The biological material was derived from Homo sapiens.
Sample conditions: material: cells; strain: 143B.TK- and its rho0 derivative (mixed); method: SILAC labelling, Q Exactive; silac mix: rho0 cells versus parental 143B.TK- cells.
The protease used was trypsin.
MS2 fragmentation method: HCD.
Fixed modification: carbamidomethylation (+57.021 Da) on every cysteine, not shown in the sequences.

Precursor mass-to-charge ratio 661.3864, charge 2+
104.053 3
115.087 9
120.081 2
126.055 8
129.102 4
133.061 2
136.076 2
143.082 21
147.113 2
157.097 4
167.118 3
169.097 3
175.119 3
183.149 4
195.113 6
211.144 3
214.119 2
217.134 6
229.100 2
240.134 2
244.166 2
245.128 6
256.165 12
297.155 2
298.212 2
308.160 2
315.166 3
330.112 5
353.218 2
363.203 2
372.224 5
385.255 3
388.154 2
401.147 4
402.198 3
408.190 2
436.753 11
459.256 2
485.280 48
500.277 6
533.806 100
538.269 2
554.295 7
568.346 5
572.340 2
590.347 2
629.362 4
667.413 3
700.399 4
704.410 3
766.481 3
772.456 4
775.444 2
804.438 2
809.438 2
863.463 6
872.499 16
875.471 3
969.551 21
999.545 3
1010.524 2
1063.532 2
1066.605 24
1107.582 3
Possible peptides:
- [Carbamyl]-VLPPPAGYVPIR (0.99)
PTMs: carbamylation on the N-terminus
Calculated mass: 1320.7554 Da
Mass error: +2.1 ppm
Bonds covered: 8 of 11
Protein match: Splicing factor 3B subunit 1 (SF3B1, O75533)
Protein positions: 414-425
Organism: Homo sapiens
Order not fixed by the main ion series: G7-V9, P10-I11
Peak assignments: y1 175.119; y3 385.255; y6 704.410; y7 775.444; y8 872.499; y8²⁺ 436.753; y9 969.551; y9²⁺ 485.280; y10 1066.605; y10²⁺ 533.806; y11²⁺ 590.347; b1 143.082; b2 256.165; b3 353.218; a1 115.087; int PP-CO 167.118; int PA 169.097; int LP-CO 183.149; int PP 195.113; int LP 211.144; int PPPA 363.203; Imm-Y 136.076